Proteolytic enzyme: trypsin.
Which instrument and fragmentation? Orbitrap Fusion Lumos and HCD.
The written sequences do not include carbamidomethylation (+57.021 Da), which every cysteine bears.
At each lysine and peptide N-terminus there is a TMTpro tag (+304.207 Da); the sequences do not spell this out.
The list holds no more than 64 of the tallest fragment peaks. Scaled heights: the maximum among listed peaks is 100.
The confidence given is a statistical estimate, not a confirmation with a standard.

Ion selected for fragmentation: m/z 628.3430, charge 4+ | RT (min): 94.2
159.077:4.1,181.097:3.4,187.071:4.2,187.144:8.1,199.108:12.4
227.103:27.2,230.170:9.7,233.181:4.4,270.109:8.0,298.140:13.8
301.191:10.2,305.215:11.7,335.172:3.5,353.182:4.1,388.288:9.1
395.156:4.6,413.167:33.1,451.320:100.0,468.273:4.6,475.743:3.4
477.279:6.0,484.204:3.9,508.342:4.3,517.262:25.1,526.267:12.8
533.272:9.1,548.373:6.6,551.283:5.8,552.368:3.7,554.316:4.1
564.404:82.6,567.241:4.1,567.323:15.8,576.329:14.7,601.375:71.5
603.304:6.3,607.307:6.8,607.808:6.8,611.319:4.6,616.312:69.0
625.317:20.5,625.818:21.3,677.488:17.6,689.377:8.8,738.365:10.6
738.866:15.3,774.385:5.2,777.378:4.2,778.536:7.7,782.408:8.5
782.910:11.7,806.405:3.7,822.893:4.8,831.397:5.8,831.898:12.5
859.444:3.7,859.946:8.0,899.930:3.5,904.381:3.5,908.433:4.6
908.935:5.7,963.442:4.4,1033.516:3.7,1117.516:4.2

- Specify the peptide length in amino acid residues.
  Residue count: 18.

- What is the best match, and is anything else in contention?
  1) RAS(ph)PPGTPTPEADATLLK, 0.98

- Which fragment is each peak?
  internal GT 159.077
internal TP-H2O 181.097
internal AD 187.071
internal TP 199.108
internal PE 227.103
internal PEA 298.140
b3-H3PO4²⁺ 301.191
cleaved tag 305.215
internal PPGT 353.182
internal PEAD 413.167
y1 451.320
b6²⁺ 475.743
b7-H3PO4²⁺ 477.279
internal PEADA 484.204
b7-H2O²⁺ 517.262
b7²⁺ 526.267
internal PPGTPT 551.283
y2 564.404
b9-H3PO4²⁺ 576.329
b3-H3PO4 601.375
b9-H2O²⁺ 616.312
b9²⁺ 625.317
b9²⁺ iso1 625.818
y3 677.488
b11-H3PO4²⁺ 689.377
b11²⁺ 738.365
b11²⁺ iso1 738.866
y4 778.536
b13-H3PO4²⁺ 782.408
b13-H3PO4²⁺ iso1 782.910
b13²⁺ 831.397
b15-H2O²⁺ 908.433
b15-NH3²⁺ 908.935
b7-H2O 1033.516

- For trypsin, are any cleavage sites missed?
  1 found, after R1.

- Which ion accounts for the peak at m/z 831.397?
  For m/z 831.397, the assignment is b13²⁺: the first 13 residues (RASPPGTPTPEAD), charge 2+.

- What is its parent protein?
  GTP-binding protein REM 2 (REM2, Q8IYK8), residues 25 to 42.

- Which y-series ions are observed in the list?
  y1, y2, y3 and y4.